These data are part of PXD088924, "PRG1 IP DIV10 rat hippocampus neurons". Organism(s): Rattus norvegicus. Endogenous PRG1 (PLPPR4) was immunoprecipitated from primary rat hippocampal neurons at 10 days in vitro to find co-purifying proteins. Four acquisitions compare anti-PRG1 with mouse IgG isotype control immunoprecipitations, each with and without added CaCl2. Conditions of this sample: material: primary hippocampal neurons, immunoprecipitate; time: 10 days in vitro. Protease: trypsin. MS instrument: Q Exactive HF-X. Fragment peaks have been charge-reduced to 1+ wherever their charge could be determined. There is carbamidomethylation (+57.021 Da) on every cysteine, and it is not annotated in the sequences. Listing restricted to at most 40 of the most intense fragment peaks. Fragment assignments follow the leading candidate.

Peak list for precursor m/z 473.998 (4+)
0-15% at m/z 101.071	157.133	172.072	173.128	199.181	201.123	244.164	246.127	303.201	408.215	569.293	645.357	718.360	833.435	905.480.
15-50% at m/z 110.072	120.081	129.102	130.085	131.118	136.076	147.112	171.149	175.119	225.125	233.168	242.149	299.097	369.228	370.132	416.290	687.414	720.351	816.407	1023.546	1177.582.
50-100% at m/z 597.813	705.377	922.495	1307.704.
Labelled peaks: 175.119 is y1 +R | 369.228 is y3 +PP | 922.495 is y7 | 1023.546 is y8 +T | 569.293 is y9²⁺ +N | 597.813 is y10²⁺ +G | 1307.704 is y11 +L | 645.357 is y5-NH3 | 905.480 is y7-NH3 | 1177.582 is y10-NH3 | 171.149 is a2 | 172.072 is internal GN | 242.149 is internal ALG | 110.072 is immonium H | 136.076 is immonium Y
Peptide: VVDNSALGNTPYHRPPR
Chance of being right: 90%
Mods: none
Formula: C82H129N27O25
Matched intensity: 45%
Bond coverage: 7 of 16
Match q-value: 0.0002
Species: Rattus norvegicus
Neutral mass: 1891.963 Da